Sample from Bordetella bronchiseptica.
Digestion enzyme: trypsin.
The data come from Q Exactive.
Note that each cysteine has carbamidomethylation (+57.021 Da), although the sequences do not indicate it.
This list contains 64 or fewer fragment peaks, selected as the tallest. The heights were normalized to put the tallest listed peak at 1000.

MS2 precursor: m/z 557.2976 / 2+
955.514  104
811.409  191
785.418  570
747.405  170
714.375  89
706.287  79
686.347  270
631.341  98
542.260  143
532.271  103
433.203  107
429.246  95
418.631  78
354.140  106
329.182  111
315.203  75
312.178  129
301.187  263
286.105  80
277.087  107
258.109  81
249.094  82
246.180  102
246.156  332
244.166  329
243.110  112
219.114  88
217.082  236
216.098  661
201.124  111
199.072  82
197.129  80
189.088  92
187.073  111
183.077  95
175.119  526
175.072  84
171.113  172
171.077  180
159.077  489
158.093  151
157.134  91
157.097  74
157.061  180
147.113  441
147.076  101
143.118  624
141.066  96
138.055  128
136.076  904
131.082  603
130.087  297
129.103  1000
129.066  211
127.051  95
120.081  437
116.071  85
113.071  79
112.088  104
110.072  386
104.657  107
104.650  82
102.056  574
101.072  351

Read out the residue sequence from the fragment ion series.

The uncharged mass of the precursor at m/z 557.2976 (2+) is 1112.581 Da.

Starting from water plus a proton (19.018), the y series reads from the C-terminus:
y1 147.113: +128.095 = K
y2 244.166: +97.053 = P
y3 315.203: +71.037 = A
y4 429.246: +114.043 = N
y6 686.347: +257.101 = tentatively A + W, or C(+57.02) + P, or E + Q, order unknown
y7 785.418: +99.071 = V
y9 955.514: +170.096 = tentatively A + V, or G + L/I, order unknown
What remains between the final y ion and the whole peptide (MH+)? 158.07 = tentatively A + S, or G + T, order unknown

b series, N-terminal end first, starting from the mass of a proton (1.007):
b2 159.077: +158.070 = tentatively A + S, or G + T, order unknown
b3 216.098: +57.021 = G
b4 329.182: +113.084 = L/I

These steps get as far as {158.070}GLV{257.101}NAPK, leaving the gaps open. Any L could be I.

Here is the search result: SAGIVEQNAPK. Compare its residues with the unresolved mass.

The gap of 158.070 is SA, calculated 158.069.
The gap of 257.101 is EQ, calculated 257.101.
Whole peptide: calculated 1112.583 Da, measured 1112.581.

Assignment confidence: 0.99
Explained peaks: y1 = 147.113; y2 = 244.166; y3 = 315.203; y4 = 429.246; y6 = 686.347; y7 = 785.418; y9 = 955.514; b2 = 159.077; b3 = 216.098; b4 = 329.182; y1-H2O = 129.103; y1-NH3 = 130.087; b2-H2O = 141.066; a2 = 131.082; a4 = 301.187; Imm-Q = 101.072; Imm-E = 102.056